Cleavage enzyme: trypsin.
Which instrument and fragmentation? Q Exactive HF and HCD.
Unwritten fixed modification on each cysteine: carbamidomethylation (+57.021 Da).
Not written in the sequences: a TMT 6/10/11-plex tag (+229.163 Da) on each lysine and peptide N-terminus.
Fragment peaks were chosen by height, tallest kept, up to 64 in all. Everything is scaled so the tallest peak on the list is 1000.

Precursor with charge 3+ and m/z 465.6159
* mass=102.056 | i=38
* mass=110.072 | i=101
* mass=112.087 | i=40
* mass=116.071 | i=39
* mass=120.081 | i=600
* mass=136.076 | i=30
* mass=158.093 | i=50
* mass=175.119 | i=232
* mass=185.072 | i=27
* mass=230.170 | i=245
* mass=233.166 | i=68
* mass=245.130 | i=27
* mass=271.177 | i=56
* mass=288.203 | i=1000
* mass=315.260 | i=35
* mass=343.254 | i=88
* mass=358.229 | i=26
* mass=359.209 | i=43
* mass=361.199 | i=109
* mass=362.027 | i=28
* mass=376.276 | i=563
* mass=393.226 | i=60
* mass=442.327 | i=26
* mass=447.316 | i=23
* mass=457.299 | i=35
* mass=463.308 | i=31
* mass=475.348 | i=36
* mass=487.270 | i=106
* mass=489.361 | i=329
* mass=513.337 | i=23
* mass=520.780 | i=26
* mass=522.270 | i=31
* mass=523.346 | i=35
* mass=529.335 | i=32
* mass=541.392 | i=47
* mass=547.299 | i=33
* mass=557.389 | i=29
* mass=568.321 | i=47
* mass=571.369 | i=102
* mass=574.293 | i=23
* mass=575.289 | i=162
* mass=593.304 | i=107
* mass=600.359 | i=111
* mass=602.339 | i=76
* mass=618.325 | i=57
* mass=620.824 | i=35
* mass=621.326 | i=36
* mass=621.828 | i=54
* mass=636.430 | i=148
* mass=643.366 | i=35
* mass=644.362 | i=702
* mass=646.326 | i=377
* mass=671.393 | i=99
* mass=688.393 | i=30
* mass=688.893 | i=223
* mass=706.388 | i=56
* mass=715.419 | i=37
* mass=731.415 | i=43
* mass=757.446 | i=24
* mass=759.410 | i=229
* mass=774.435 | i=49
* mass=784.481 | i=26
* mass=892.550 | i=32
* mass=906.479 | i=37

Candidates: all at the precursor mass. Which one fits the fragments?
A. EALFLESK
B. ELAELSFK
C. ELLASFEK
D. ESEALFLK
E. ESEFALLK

Answer: D

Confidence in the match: confident
Ions assigned:
mz,ion
120.081,imm F
376.276,y1
646.326,b4
489.361,y2
230.170,tag ion
759.410,b5
575.289,b3
636.430,y3
731.415,a5
102.056,imm E
906.479,b6
547.299,a3